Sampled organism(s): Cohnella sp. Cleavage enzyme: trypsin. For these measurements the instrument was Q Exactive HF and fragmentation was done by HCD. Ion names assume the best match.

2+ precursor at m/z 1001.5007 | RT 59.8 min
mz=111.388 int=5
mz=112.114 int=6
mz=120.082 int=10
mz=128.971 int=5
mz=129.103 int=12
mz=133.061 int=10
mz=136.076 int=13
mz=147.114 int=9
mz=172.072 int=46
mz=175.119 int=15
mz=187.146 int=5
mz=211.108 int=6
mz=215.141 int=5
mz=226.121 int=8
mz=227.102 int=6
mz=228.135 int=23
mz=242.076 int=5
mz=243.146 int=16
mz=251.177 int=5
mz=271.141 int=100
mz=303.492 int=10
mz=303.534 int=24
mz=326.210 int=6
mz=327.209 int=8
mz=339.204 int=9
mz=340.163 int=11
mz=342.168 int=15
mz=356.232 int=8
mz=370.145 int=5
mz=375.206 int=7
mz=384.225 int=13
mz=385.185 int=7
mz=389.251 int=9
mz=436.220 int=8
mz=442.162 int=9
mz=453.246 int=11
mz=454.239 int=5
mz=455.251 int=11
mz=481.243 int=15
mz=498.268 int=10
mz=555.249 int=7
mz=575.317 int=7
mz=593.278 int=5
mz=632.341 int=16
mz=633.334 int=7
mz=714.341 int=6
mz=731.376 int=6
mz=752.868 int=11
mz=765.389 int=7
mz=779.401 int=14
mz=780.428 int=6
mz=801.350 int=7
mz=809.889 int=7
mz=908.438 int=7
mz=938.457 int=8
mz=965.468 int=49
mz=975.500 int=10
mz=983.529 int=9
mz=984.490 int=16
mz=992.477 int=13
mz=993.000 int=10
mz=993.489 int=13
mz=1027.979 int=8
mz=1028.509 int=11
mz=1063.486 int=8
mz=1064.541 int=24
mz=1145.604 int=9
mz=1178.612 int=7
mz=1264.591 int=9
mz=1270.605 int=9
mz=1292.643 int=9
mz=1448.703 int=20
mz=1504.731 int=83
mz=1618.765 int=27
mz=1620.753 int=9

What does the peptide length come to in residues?
19 residues.

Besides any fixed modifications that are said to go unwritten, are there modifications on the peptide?
No modification to report.

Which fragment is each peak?
175.119: y1 +R; 389.251: y3 +TL; 575.317: y5 +AD; 632.341: y6 +G; 779.401: y7 +F; 908.438: y8 +E; 965.468: y9 +G; 1064.541: y10 +V; 1292.643: y12 +DI; 1504.731: y14 +PD; 752.868: y14^2+; 1618.765: y15 +N; 809.889: y15^2+; 172.072: b2 +GN; 271.141: b3 +V; 384.225: b4 +I; 498.268: b5 +N; 938.457: b9; 481.243: b5-NH3; 243.146: a3; 356.232: a4; 187.146: int(TL-CO); 215.141: int(TL); 228.135: int(IN); 120.082: F immonium

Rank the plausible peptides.
GNVINPDDIVGEFGADTLR (0.99)